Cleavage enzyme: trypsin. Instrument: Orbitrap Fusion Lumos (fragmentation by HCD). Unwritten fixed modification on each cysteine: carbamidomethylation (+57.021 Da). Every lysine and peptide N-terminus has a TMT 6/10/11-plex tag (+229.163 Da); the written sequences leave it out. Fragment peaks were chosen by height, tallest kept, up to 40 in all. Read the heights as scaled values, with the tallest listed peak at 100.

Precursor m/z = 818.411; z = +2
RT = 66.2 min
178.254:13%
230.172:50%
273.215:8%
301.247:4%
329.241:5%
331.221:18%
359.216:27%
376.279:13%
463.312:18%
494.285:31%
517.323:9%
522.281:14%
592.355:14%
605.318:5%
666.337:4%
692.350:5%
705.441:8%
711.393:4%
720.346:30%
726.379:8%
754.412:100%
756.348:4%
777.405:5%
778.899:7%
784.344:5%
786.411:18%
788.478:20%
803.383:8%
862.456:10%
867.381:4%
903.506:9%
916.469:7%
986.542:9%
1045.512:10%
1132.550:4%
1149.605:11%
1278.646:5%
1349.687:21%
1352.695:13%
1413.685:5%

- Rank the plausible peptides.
  EYM[Oxidation]DM[Oxidation]IESK
Certainty: very high, 99%

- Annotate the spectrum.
  y1 376.279, y2 463.312, y3 592.355, y4 705.441, b1 359.216, b2 522.281, b4 784.344, y5-CH4SO 788.478, y6-CH4SO 903.506, b3-CH4SO 605.318, b4-CH4SO 720.346, b5-CH4SO 867.381, a1 331.221, a2 494.285, a4 756.348, prec-CH4SO++ 786.411, cleaved tag 230.172

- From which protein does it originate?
  Altronate dehydratase (Dhaf_4418, B8FVM1), residues 213 to 221.

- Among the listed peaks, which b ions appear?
  b1, b2 and b4.

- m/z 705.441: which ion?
  The peak at m/z 705.441 is the ion y4, which here means the last 4 residues (IESK), charge 1+.